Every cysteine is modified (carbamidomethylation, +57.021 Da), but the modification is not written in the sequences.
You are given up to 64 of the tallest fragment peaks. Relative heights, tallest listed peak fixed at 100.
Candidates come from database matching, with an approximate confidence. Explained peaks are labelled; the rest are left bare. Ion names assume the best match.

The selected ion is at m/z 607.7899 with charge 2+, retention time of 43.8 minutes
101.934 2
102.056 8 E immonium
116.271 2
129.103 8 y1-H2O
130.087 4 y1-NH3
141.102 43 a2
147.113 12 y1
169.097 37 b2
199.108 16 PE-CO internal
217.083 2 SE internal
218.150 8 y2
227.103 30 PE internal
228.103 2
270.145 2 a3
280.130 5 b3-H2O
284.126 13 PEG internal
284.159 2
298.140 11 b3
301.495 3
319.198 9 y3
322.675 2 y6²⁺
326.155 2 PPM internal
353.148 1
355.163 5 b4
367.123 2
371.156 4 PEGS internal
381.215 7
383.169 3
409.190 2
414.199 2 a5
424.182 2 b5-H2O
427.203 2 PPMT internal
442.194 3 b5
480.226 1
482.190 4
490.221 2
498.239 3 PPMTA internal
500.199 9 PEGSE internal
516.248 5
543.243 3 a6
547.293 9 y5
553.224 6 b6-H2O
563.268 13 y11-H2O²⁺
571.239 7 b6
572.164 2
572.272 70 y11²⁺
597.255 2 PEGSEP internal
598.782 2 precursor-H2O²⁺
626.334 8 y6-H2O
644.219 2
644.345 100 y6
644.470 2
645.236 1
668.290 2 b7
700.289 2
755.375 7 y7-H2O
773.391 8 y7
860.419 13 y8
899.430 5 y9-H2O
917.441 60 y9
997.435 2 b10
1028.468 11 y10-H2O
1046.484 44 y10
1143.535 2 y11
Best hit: APEGSEPPMTAK
Chance of being right: 0.99
Other candidates: -
Mods: none
Theoretical neutral mass: 1213.5649 Da
Intensity explained: 93%
Cleavages seen: 10 of 11
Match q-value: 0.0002
Protein: Mitochondrial ribosomal protein L41 (MRPL41, A0A3Q2UGE4)
Residues: 76-87
Species: Gallus gallus
Neutral mass: 1213.565 Da

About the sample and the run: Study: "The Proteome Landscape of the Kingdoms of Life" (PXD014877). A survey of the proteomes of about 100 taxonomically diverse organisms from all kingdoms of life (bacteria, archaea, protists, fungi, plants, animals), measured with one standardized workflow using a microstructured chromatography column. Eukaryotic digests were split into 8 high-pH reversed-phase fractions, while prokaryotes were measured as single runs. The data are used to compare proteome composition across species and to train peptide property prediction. Conditions of this sample: organism: Gallus gallus; fraction: high-pH fraction 7. Proteins were digested with trypsin. Measured on Q Exactive (HCD).